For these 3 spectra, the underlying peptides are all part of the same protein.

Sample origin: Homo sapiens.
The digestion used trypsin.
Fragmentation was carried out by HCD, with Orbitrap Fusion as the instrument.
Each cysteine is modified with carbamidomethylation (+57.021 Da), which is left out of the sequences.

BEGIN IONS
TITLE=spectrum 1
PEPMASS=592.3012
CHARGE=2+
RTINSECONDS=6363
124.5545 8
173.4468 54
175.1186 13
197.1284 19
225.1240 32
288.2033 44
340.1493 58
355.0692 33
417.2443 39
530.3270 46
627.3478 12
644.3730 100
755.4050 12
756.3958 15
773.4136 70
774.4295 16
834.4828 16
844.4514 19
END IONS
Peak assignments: 644.3730 is y5 | 773.4136 is y6 | 340.1493 is b3 | 530.3270 is y4 | 288.2033 is y2 | 417.2443 is y3 | 225.1240 is b2 | 197.1284 is a2 | 844.4514 is y7 | 175.1186 is y1 | 755.4050 is y6-18 | 627.3478 is y5-17
Candidate: [Gln->pyro-Glu]-QLDAENLELR [near certain, 99%]

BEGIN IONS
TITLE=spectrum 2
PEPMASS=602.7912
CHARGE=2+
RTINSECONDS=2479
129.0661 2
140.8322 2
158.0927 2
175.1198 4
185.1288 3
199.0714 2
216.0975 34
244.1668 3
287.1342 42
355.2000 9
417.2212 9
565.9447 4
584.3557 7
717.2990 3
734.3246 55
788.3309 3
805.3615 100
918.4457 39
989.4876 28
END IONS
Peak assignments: 805.3615 is y7 | 734.3246 is y6 | 287.1342 is b3 | 918.4457 is y8 | 216.0975 is b2 | 989.4876 is y9 | 417.2212 is y3 | 175.1198 is y1 | 717.2990 is y6-17 | 185.1288 is int. AL | 788.3309 is y7-17 | 158.0927 is y1-17 | 199.0714 is b2-17
Candidate: TNALAMGENQR [near certain, 99%]

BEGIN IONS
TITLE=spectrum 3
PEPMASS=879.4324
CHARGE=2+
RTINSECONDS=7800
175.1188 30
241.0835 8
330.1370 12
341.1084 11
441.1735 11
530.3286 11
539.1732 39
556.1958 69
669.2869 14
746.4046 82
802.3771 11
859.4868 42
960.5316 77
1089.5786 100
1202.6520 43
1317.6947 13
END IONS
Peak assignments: 1089.5786 is y9 | 746.4046 is y6 | 960.5316 is y8 | 556.1958 is b5 | 1202.6520 is y10 | 859.4868 is y7 | 539.1732 is b5-17 | 175.1188 is y1 | 669.2869 is b6 | 1317.6947 is y11 | 530.3286 is y4 | 441.1735 is b4
Candidate: [Gln->pyro-Glu]-QSNQDLETLSEELIR [near certain, 99%]

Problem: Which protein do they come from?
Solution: Protein Daple (CCDC88C, Q9P219).